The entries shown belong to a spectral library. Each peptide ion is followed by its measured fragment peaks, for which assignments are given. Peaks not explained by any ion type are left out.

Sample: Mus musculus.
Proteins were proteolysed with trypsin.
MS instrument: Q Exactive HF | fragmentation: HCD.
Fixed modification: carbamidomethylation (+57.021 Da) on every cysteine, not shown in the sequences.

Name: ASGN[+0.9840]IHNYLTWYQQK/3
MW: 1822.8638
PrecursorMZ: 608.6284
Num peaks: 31
129.1026 35 y1-H2O
130.0865 17 y1-NH3
131.0817 63 a2
136.0759 64 Y immonium
147.1130 31 y1
159.0767 54 b2
159.0920 89 W immonium
252.1080 15 int(HN)
257.1615 27 y2-H2O
258.1431 40 y2-NH3
260.1405 20 int(TW-CO)
275.1723 33 y2
288.1341 29 int(TW)
292.1295 20 int(YQ)
385.2203 38 y3-H2O
386.2040 46 y3-NH3
403.2288 27 y3
566.2916 100 y4
690.8397 26 y10++
695.3118 23 b7
752.3745 73 y5
830.3901 15 b14-H2O++
833.4001 30 y13++
853.4192 100 y6
858.3794 47 b8
876.9263 38 y14++
966.4910 24 y7
971.4633 15 b9
1054.4844 16 b10-H2O
1129.5609 20 y8
1243.6097 28 y9
Posterior probability: 90%